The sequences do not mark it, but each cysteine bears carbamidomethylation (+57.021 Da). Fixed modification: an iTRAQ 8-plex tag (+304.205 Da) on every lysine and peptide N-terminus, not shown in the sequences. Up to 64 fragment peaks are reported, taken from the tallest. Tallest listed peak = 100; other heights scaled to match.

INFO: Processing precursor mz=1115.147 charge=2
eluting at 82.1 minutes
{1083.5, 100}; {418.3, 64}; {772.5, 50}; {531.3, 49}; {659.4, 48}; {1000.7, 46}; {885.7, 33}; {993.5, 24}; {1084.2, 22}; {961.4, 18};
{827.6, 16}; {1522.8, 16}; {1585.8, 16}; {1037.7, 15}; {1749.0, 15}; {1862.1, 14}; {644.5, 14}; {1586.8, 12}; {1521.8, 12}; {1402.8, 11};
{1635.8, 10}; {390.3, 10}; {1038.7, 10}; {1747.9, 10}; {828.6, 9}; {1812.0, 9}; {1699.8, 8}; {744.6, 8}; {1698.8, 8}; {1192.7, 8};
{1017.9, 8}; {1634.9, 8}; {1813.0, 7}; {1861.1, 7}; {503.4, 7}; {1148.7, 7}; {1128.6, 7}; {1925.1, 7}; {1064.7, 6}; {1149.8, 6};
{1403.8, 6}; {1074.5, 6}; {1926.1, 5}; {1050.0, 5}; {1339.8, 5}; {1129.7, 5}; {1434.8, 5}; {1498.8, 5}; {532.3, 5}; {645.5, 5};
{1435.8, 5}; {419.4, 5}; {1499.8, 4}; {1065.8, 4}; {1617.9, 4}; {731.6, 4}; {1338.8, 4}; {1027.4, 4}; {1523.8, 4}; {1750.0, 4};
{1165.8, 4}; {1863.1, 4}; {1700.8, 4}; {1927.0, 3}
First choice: LLISGM[+15.9949]EQPLPLRTDLI
Confidence in the match: high
Runners-up: none
Mods: oxidation on M6
Chemical formula: C93[13C]7H173N24[15N]O29S
Matched intensity: 41%
Cleavages seen: 8 of 16
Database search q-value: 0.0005
Source protein: Stimulator of interferon genes protein (Sting1, F1M391)
Position in protein: 363-379
Neutral mass: 2228.279 Da
Residues whose order the peaks leave open: G5-E7, P9-L10, P11-D15
Fragment matches:
mz,ion
390.3,a1
418.3,b1
419.4,b1 isotope
503.4,a2
531.3,b2
532.3,b2 isotope
644.5,b3
645.5,b3 isotope
731.6,b4
827.6,y7
828.6,y7 isotope
993.5,b15^2+
1037.7,y9
1038.7,y9 isotope
1064.7,b7
1065.8,b7 isotope
1148.7,y10-17
1149.8,y10-17 isotope
1165.8,y10
1192.7,b8
1402.8,b10
1403.8,b10 isotope
1498.8,y13
1585.8,y14
1586.8,y14 isotope
1698.8,y15
1699.8,y15 isotope
1812.0,y16
1813.0,y16 isotope

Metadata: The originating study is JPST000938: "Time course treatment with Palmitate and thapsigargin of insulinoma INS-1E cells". The sample derives from Rattus rattus. Sample conditions: material: INS-1E insulinoma cells; strain: INS-1E. Digest: trypsin. Acquired on LTQ Orbitrap Velos with CID. Fragment tolerance: 0.5 m/z.